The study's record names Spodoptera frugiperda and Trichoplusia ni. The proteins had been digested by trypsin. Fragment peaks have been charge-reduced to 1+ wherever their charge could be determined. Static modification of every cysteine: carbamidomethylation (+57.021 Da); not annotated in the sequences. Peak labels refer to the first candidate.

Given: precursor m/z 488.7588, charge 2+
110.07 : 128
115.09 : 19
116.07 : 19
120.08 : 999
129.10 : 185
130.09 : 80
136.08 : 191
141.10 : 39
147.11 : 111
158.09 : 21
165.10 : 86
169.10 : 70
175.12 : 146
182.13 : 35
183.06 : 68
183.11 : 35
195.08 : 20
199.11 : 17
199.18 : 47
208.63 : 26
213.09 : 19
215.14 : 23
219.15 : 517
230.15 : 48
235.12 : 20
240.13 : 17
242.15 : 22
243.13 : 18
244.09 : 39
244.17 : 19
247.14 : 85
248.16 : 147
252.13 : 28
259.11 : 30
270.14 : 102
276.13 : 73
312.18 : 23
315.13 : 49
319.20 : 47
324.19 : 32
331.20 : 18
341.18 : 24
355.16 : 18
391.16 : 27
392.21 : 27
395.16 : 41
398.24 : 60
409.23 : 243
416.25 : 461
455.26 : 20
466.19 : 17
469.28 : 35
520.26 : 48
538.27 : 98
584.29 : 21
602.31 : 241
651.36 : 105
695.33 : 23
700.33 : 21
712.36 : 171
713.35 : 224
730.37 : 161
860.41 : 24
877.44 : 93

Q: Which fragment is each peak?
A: 120.08 is Imm-F; 129.10 is y1-H2O; 130.09 is y1-NH3; 141.10 is int. AP-CO; 147.11 is y1; 169.10 is int. AP; 208.63 is y4^2+; 219.15 is a2; 230.15 is y2-H2O; 240.13 is int. APA; 244.09 is int. QD; 247.14 is b2; 248.16 is y2; 252.13 is int. PAT-H2O; 270.14 is int. PAT; 276.13 is int. FQ; 315.13 is int. QDA; 319.20 is y3; 341.18 is int. APAT; 355.16 is int. DAPA; 391.16 is int. FQD; 398.24 is y4-H2O; 416.25 is y4; 469.28 is y5-H2O; 602.31 is y6; 712.36 is y7-H2O; 713.35 is y7-NH3; 730.37 is y7; 860.41 is y8-NH3; 877.44 is y8

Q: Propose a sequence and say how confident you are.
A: VFQDAPATK (prob. 99%)

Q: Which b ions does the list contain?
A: b2.

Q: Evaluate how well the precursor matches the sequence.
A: Taking 488.7585 as the calculated m/z, the error equals +0.5 ppm.